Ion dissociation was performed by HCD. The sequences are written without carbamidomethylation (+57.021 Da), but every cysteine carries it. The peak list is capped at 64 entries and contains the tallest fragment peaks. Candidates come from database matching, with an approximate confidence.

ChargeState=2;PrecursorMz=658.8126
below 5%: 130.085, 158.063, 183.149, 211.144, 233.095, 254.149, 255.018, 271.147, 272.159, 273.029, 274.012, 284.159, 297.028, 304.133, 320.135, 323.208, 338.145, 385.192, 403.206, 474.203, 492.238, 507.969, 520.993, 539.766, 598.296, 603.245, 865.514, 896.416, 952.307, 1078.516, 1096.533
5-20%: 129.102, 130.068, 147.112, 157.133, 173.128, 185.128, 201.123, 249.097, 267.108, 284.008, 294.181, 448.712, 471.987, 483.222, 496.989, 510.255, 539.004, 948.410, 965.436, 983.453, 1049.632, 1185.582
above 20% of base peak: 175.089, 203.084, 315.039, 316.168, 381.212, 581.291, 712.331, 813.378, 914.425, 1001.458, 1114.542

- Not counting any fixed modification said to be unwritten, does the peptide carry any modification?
  Negative.

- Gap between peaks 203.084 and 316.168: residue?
  The peaks are 113.084 apart, matching leucine or isoleucine (L/I) with residue mass 113.084.

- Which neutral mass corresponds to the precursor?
  From (m/z − 1.00728) × 2 we get 1315.611 Da.

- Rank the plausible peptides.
  MALSTTMAESFK
Chance of being right: 99%

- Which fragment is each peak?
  [(129.102, "y1-H2O"), (130.085, "y1-NH3"), (147.112, "y1"), (157.133, "AL-CO internal"), (173.128, "LS-CO internal"), (175.089, "a2"), (185.128, "AL internal"), (201.123, "LS internal"), (203.084, "b2"), (233.095, "TM internal"), (254.149, "ALS-H2O internal"), (272.159, "ALS internal"), (294.181, "y2"), (304.133, "TMA internal"), (316.168, "b3"), (381.212, "y3"), (385.192, "b4-H2O"), (448.712, "y8-H2O 2+"), (510.255, "y4"), (581.291, "y5"), (712.331, "y6"), (813.378, "y7"), (896.416, "y8-H2O"), (914.425, "y8"), (983.453, "y9-H2O"), (1001.458, "y9"), (1096.533, "y10-H2O"), (1114.542, "y10"), (1185.582, "y11")]

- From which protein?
  Bargin (BARGIN, Q6ZT62), residues 83 to 94 (other genes whose proteins hold it: 1).

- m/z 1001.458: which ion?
  The ion observed at m/z 1001.458 is y9. It represents the last 9 residues (STTMAESFK), charge 1+.

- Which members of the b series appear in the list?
  b2 and b3.

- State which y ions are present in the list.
  y1, y2, y3, y4, y5, y6, y7, y8, y9, y10 and y11.